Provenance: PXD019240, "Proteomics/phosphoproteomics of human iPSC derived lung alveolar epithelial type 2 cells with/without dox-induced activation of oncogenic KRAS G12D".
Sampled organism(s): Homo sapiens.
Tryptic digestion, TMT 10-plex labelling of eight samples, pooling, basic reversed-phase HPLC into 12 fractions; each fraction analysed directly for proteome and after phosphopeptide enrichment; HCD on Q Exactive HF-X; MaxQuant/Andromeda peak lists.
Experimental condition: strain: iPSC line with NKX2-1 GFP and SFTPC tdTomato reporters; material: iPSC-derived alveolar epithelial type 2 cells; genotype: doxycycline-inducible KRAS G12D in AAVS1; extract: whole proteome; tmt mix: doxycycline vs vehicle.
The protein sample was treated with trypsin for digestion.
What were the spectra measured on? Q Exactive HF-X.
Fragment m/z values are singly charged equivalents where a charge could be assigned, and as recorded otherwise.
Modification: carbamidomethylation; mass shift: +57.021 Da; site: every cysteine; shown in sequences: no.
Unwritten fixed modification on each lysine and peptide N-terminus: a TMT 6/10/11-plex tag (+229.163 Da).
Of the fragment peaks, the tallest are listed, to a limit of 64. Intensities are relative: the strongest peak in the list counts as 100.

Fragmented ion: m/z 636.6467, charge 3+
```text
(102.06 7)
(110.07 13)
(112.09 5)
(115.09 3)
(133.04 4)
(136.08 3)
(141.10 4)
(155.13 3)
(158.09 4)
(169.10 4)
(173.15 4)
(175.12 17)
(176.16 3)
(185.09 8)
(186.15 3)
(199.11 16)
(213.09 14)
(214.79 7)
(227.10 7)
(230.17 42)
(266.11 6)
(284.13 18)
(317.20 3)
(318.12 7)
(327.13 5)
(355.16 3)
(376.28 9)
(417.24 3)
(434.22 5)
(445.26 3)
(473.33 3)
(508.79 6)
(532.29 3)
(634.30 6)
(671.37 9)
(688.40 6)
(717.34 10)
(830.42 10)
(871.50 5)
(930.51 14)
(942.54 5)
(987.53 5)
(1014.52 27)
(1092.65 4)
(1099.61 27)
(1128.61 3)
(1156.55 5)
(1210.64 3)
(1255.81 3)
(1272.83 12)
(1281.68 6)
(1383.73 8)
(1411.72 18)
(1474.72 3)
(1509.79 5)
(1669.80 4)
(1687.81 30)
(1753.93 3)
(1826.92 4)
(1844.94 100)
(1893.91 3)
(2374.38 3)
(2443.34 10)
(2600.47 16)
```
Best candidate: SQSRPNDIM[Oxidation]AEVCR (0.99)
PTMs: oxidation on M9
Chemical formula: C73[13C]4H131N24[15N]O27S2
Backbone bonds with an ion: 8 of 13
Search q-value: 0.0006
Source protein: 5'-AMP-activated protein kinase catalytic subunit alpha-1 (PRKAA1, Q13131)
Organism: Homo sapiens
Observed mass: 1906.918 Da
Residues the ladder does not order: P5-D7, I8-M9, A10-E11, V12-C13
Fragment matches: imm(E) = 102.06 | imm(R-NH3) = 112.09 | imm(C(cam)) = 133.04 | y1-NH3 = 158.09 | y1 = 175.12 | intact tag = 230.17 | b1 = 317.20 | y2-NH3 = 318.12 | y3 = 434.22 | b2 = 445.26 | b3 = 532.29 | y5 = 634.30 | b4-NH3 = 671.37 | b4 = 688.40 | y6-CH4SO = 717.34 | y7-CH4SO = 830.42 | b7 = 1014.52 | y10-CH4SO = 1156.55 | b9-CH4SO = 1210.64 | b10-CH4SO = 1281.68 | b11 = 1474.72 | b12-CH4SO = 1509.79